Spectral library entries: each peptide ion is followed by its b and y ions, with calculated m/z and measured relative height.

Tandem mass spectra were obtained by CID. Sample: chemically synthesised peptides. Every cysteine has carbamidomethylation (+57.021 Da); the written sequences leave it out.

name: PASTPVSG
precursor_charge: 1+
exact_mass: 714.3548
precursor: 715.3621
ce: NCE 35
mz: [256.129, 357.177, 359.193, 454.230, 553.298, 640.330]
intensity: [0.040, 0.500, 1.000, 0.050, 0.810, 0.480]
ann: ["b3", "b4", "y4", "b5", "b6", "b7"]

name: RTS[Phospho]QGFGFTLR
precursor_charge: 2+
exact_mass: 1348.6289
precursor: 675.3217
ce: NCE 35
mz: [258.156, 288.203, 389.251, 425.154, 463.248, 531.724, 536.319, 546.747, 553.213, 588.266, 593.341, 597.271, 610.234, 740.409, 757.303, 797.430, 814.324, 925.489, 961.393, 1062.440, 1092.487, 1175.525, 1193.535]
intensity: [0.330, 0.120, 0.200, 0.040, 0.020, 0.020, 0.190, 0.040, 0.060, 0.030, 0.690, 0.040, 0.160, 0.200, 0.350, 0.560, 0.090, 1.000, 0.190, 0.020, 0.350, 0.110, 0.050]
ann: ["b2", "y2", "y3", "b3", "y8++", "b9++", "y4", "y9++", "b4", "b10++", "y5", "y10++", "b5", "y6", "b6", "y7", "b7", "y8", "b8", "b9", "y9", "b10", "y10"]

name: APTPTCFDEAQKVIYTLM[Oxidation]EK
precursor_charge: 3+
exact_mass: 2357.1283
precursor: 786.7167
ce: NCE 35
mz: [268.641, 270.145, 276.155, 423.191, 457.239, 468.245, 536.275, 570.820, 628.276, 634.850, 637.323, 670.368, 673.806, 723.340, 734.889, 775.344, 779.882, 792.403, 800.386, 861.414, 865.937, 890.371, 911.938, 913.470, 945.952, 968.480, 996.476, 1012.538, 1019.414, 1041.997, 1045.003, 1090.451, 1095.526, 1106.519, 1140.633, 1144.053, 1218.510, 1346.604]
intensity: [0.010, 0.050, 0.020, 0.030, 0.020, 0.020, 0.030, 0.050, 0.030, 0.030, 0.080, 0.070, 0.070, 0.110, 0.170, 0.090, 0.020, 0.020, 0.180, 0.050, 0.040, 0.070, 0.020, 0.320, 0.060, 0.030, 0.080, 0.210, 0.050, 0.060, 1.000, 0.040, 0.310, 0.020, 0.040, 0.020, 0.120, 0.050]
ann: ["y4++", "b3", "y2", "y3", "y7++", "b5", "y4", "y9++", "b6", "y10++", "y5", "y11++", "b12++", "b13++", "y12++", "b7", "b14++", "y13++", "y6", "b15++", "y14++", "b8", "b16++", "y7", "y15++", "b17++", "y16++", "y8", "b9", "b18++", "y17++", "b10", "y18++", "b19++", "y9", "y19++", "b11", "b12"]

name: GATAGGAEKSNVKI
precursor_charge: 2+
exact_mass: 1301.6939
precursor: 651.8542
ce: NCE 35
mz: [230.114, 260.197, 301.151, 358.172, 359.265, 372.188, 409.243, 415.194, 415.704, 472.725, 473.308, 486.231, 501.783, 522.259, 537.301, 560.340, 586.307, 587.825, 615.273, 623.344, 688.435, 743.368, 817.478, 830.400, 888.515, 944.443, 945.536, 1002.558, 1043.512, 1073.595, 1174.643]
intensity: [0.061, 0.194, 0.020, 0.051, 0.020, 0.010, 0.010, 0.010, 0.020, 0.041, 0.071, 0.143, 0.173, 0.153, 0.184, 0.194, 0.398, 0.326, 0.265, 0.275, 0.102, 0.143, 0.184, 0.051, 0.102, 0.204, 0.296, 0.326, 1.000, 0.092, 0.020]
ann: ["b3", "y2", "b4", "b5", "y3", "b9++", "y7++", "b6", "b10++", "b11++", "y4", "b7", "y10++", "b12++", "y11++", "y5", "b13++", "y12++", "b8", "y13++", "y6", "b9", "y7", "b10", "y8", "b11", "y9", "y10", "b12", "y11", "y12"]

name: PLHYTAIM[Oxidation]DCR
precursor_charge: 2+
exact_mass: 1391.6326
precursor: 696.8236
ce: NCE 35
mz: [335.150, 348.203, 441.694, 450.177, 472.239, 511.266, 523.226, 591.755, 597.212, 609.768, 612.314, 648.297, 683.351, 710.296, 781.333, 796.435, 882.381, 943.471, 1045.444, 1058.498, 1182.503, 1218.528]
intensity: [0.320, 0.120, 0.100, 0.040, 0.010, 0.140, 0.010, 1.000, 0.110, 0.020, 0.090, 0.050, 0.070, 0.110, 0.160, 0.100, 0.420, 0.050, 0.400, 0.310, 0.080, 0.030]
ann: ["y2", "b3", "y7++", "y3", "b8++", "b4", "y8++", "y9++", "y4", "b10++", "b5", "y10++", "b6", "y5", "y6", "b7", "y7", "b8", "y8", "b9", "y9", "b10"]

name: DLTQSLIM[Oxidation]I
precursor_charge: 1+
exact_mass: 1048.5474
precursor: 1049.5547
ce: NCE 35
mz: [330.166, 392.221, 458.225, 505.305, 545.257, 592.337, 658.341, 720.396, 771.425, 821.444, 918.460, 934.528]
intensity: [0.020, 0.080, 0.030, 0.070, 0.040, 0.180, 0.410, 0.130, 1.000, 0.190, 0.870, 0.010]
ann: ["b3", "y3", "b4", "y4", "b5", "y5", "b6", "y6", "b7", "y7", "b8", "y8"]

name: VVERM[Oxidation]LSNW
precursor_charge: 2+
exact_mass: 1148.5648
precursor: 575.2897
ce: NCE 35
mz: [199.144, 205.097, 242.648, 316.165, 319.140, 328.187, 372.707, 406.172, 416.223, 473.245, 476.221, 484.288, 519.256, 525.755, 631.323, 666.292, 744.407, 822.393, 831.439, 945.482, 951.435]
intensity: [0.082, 0.551, 0.061, 0.163, 0.204, 0.041, 0.102, 0.286, 0.102, 0.612, 0.122, 0.102, 0.082, 0.102, 0.061, 0.041, 0.653, 0.082, 0.510, 1.000, 0.265]
ann: ["b2", "y1", "b4++", "b5++", "y2", "b3", "b6++", "y3", "b7++", "b8++", "y7++", "b4", "y4", "y8++", "b5", "y5", "b6", "y6", "b7", "b8", "y7"]

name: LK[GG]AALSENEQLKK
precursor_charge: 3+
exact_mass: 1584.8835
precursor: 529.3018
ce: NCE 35
mz: [258.679, 275.208, 349.713, 356.229, 380.222, 388.292, 427.266, 444.743, 471.256, 488.259, 498.303, 516.350, 535.777, 544.801, 580.320, 599.807, 611.388, 615.838, 645.393, 656.349, 698.420, 720.396, 736.907, 759.436, 827.462, 888.479, 941.505, 975.511, 1198.606, 1311.690]
intensity: [0.010, 0.030, 0.010, 0.080, 0.230, 0.030, 0.050, 0.030, 0.020, 0.100, 0.090, 0.060, 0.010, 0.080, 0.110, 0.020, 0.130, 1.000, 0.050, 0.020, 0.060, 0.050, 0.360, 0.130, 0.070, 0.040, 0.020, 0.040, 0.010, 0.030]
ann: ["y4++", "y2", "b6++", "b2", "y6++", "y3", "b3", "y7++", "b8++", "y8++", "b4", "y4", "b9++", "y9++", "y10++", "b10++", "b5", "y11++", "y5", "b11++", "b6", "b12++", "y12++", "y6", "b7", "y7", "b8", "y8", "b10", "b11"]

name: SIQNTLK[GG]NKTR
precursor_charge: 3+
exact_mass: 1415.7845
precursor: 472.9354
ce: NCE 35
mz: [201.123, 329.182, 380.725, 437.267, 487.791, 544.812, 608.841]
intensity: [0.070, 0.010, 0.030, 0.040, 0.040, 0.230, 1.000]
ann: ["b2", "b3", "y5++", "y6++", "y7++", "y8++", "y9++"]

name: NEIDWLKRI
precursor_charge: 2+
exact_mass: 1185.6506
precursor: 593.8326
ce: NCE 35
mz: [244.093, 265.195, 288.203, 357.177, 358.234, 415.748, 416.298, 450.235, 472.204, 528.285, 529.382, 536.811, 658.283, 715.461, 771.367, 830.488, 943.572, 1055.563]
intensity: [0.156, 0.031, 0.125, 0.172, 0.078, 0.094, 0.172, 0.047, 0.500, 1.000, 0.391, 0.656, 0.047, 0.297, 0.062, 0.453, 0.328, 0.234]
ann: ["b2", "y4++", "y2", "b3", "y5++", "y6++", "y3", "b7++", "b4", "b8++", "y4", "y8++", "b5", "y5", "b6", "y6", "y7", "b8"]

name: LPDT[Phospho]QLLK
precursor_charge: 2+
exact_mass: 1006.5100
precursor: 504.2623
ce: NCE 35
mz: [147.113, 211.144, 260.197, 326.171, 373.281, 399.194, 447.720, 635.244, 682.354, 748.328, 797.380, 861.412, 894.433]
intensity: [0.030, 0.030, 0.060, 0.030, 0.030, 0.200, 1.000, 0.020, 0.030, 0.050, 0.110, 0.100, 0.100]
ann: ["y1", "b2", "y2", "b3", "y3", "y6++", "y7++", "b5", "y5", "b6", "y6", "b7", "y7"]

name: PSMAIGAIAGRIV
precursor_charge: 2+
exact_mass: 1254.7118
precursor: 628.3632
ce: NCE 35
mz: [316.133, 387.170, 444.293, 500.254, 513.282, 515.330, 536.321, 557.275, 569.824, 579.837, 699.451, 741.396, 756.473, 812.433, 869.455, 940.594, 1025.556]
intensity: [0.045, 0.182, 0.273, 0.227, 0.727, 0.364, 0.091, 0.136, 1.000, 0.227, 0.091, 0.182, 0.682, 0.182, 0.227, 0.045, 0.136]
ann: ["b3", "b4", "y4", "b5", "b11++", "y5", "y11++", "b6", "b12++", "y12++", "y7", "b8", "y8", "b9", "b10", "y10", "b11"]

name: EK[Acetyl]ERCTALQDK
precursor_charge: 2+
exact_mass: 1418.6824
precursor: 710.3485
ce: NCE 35
mz: [262.140, 300.155, 373.169, 390.198, 418.203, 423.692, 429.198, 459.211, 496.253, 503.282, 515.753, 560.774, 574.320, 579.782, 585.299, 637.296, 645.827, 675.367, 745.330, 835.398, 846.377, 917.415, 991.499, 1030.499, 1120.542, 1158.557, 1273.584, 1290.647]
intensity: [0.320, 0.050, 0.330, 0.200, 0.010, 0.030, 0.050, 0.080, 0.110, 0.300, 0.080, 0.060, 0.200, 0.030, 0.120, 0.090, 0.750, 0.130, 0.060, 0.090, 0.150, 0.520, 0.200, 1.000, 0.090, 0.780, 0.790, 0.020]
ann: ["y2", "b2", "b5++", "y3", "y7++", "b6++", "b3", "b7++", "y8++", "y4", "b8++", "y9++", "y5", "b9++", "b4", "b10++", "y10++", "y6", "b5", "y7", "b6", "b7", "y8", "b8", "y9", "b9", "b10", "y10"]